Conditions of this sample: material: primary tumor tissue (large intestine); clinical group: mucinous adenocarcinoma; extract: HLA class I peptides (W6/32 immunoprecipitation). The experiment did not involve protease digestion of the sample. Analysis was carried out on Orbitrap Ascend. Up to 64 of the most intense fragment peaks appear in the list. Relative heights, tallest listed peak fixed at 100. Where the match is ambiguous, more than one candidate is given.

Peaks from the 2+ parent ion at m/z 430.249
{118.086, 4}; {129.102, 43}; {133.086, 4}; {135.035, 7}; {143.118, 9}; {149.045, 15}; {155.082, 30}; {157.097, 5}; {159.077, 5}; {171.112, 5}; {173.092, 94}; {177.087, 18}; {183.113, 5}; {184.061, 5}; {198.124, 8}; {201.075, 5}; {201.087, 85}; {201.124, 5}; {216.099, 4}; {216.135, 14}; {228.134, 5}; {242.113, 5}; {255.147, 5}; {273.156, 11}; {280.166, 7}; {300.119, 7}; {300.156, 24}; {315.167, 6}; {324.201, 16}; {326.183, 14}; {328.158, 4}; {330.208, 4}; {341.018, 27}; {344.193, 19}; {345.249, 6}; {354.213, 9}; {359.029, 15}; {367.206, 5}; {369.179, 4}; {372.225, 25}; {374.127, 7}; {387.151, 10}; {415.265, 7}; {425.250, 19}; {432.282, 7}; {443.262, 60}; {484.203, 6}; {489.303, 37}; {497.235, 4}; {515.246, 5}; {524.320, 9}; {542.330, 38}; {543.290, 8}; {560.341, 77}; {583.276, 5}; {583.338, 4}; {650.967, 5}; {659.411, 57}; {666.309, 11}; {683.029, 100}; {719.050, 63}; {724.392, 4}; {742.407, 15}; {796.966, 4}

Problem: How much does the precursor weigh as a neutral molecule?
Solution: In daltons, 858.483, from (m/z − 1.00728) × 2.

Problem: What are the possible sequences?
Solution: AEVAGSKVV (99%)

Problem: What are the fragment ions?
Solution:
118.086,y1
143.118,internal-VA-CO
171.112,internal-VA
173.092,a2
198.124,internal-SK-H2O
201.087,b2
216.099,internal-AGS
216.135,internal-SK
228.134,internal-VAG
255.147,internal-GSK-H2O
273.156,internal-GSK
300.156,b3
315.167,internal-VAGS
330.208,y7++
344.193,internal-AGSK
345.249,y3
372.225,internal-GSKV
432.282,y4
489.303,y5
497.235,b6-H2O
515.246,b6
542.330,y6-H2O
560.341,y6
659.411,y7
742.407,b8

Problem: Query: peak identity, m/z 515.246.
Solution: m/z: 515.246 | Ion: b6 | Description: the first 6 residues (AEVAGS), charge 1+

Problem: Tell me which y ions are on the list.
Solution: y1, y3, y4, y5, y6 and y7.

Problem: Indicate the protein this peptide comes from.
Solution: Rho guanine nucleotide exchange factor 11 (ARHGEF11, O15085), residues 1326 to 1334.